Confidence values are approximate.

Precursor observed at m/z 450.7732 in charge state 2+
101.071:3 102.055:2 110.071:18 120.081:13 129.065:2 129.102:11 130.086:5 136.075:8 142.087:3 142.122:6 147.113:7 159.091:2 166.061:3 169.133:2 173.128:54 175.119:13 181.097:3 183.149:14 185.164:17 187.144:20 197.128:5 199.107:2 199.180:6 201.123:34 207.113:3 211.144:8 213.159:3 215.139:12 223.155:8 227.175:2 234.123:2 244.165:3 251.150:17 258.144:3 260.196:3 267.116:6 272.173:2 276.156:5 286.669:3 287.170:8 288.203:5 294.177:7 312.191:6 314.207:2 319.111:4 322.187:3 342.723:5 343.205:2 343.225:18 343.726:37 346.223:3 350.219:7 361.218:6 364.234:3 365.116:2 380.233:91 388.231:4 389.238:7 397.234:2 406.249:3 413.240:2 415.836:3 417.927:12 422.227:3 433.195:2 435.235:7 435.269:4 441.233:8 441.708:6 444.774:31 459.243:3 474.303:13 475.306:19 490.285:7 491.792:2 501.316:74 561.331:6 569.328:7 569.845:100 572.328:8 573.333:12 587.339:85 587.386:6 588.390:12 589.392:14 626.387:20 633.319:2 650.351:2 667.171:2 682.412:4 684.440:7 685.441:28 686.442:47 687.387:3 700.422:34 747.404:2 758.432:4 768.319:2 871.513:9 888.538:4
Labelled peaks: 147.11 = y1 +K, 276.16 = y2 +E, 389.24 = y3 +L, 490.29 = y4 +T, 587.34 = y5 +P, 294.18 = y5(2+), 700.42 = y6 +I, 201.12 = b2 +SL, 314.21 = b3 +I, 129.10 = y1-H2O, 130.09 = y1-NH3, 258.14 = y2-H2O, 569.33 = y5-H2O, 682.41 = y6-H2O, 173.13 = a2, 441.23 = int(PTLE), 102.06 = Imm-E
Assignment: SLIPTLEK
Posterior probability: 99%
Mods: none
Chemical formula: C41H73N9O13
Calculated mass: 899.5328 Da
Error: -1.0 ppm
Backbone bonds with an ion: 6 of 7
Stretches of unproven order: S1-L2
Looks chimeric with: LTPLLSVR (2+), giving 175.12 = y1, 215.14 = b2, 312.19 = b3, 361.22 = y3, 474.30 = y4, 587.39 = y5, 684.44 = y6

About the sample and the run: Sample from Homo sapiens. The sample: strain: JVM2; material: nuclear protein extract; genotype: BioID2-SOX11 fusion; treatment: doxycycline 0.1 ug/mL and biotin 50 uM; time: 24 h; extract: streptavidin pull-down of biotinylated proteins. Proteolytic enzyme: trypsin. Instrument: Orbitrap Fusion Lumos (fragmentation by HCD).